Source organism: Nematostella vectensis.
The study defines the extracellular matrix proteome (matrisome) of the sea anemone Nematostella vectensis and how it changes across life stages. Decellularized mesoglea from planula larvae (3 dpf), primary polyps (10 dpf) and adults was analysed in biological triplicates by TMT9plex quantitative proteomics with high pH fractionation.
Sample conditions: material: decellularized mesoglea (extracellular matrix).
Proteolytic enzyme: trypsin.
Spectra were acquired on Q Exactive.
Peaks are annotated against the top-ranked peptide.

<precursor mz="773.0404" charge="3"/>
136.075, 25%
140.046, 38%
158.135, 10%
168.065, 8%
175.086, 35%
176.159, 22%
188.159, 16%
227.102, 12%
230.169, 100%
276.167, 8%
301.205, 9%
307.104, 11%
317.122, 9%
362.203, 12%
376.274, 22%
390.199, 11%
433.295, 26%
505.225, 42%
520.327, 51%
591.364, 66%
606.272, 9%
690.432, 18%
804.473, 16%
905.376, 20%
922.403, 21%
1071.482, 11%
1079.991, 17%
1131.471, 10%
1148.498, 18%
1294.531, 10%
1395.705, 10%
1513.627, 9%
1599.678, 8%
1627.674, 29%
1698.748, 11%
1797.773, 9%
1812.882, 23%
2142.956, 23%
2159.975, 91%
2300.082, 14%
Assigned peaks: 376.27 y1, 433.30 y2, 520.33 y3, 591.36 y4, 690.43 y5, 804.47 y6, 1395.71 y10, 1812.88 y13, 390.20 b1, 505.23 b2, 606.27 b3, 922.40 b5, 1148.50 b7, 1513.63 b9, 1627.67 b10, 1797.77 b12, 905.38 b5-NH3, 1131.47 b7-NH3, 1294.53 b8-NH3, 362.20 a1, 1599.68 a10, 227.10 internal PE, 317.12 internal W(ox)N, 136.08 immonium Y, 230.17 tag ion
Candidates:
#1 (tmt)-C(cam)DTC(cam)RPEYW(ox)NVASGK(tmt), probability 0.75
#2 other, probability 0.25
Measured neutral mass: 2316.099 Da